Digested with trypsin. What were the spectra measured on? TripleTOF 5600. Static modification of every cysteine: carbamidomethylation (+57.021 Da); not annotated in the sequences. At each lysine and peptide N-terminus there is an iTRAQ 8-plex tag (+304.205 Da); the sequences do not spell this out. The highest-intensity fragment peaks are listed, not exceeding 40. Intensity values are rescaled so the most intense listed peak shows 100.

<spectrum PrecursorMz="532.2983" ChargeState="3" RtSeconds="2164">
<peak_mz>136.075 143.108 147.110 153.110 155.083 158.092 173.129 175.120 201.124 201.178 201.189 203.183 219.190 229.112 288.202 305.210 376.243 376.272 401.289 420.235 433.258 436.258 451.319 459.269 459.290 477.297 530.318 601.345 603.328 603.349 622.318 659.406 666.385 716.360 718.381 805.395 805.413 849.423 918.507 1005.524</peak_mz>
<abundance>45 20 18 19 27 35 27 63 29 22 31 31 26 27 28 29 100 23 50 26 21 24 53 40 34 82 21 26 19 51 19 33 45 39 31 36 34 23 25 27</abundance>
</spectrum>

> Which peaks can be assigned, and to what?
mz,ion
158.092,y1-NH3
173.129,IS-CO internal
175.120,y1
201.124,IS internal
288.202,y2
376.243,b1
401.289,y3
459.290,b2-H2O
477.297,b2
603.349,y5
659.406,b4-H2O
718.381,y6
805.413,y7
918.507,y8
1005.524,y9

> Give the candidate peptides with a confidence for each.
ATISLSDSDLLR
Probability correct: 99%

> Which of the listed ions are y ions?
y1, y2, y3, y5, y6, y7, y8 and y9.

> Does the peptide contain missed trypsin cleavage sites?
No, none.

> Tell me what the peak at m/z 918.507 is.
The signal at m/z 918.507 is annotated y8: the last 8 residues (LSDSDLLR), charge 1+.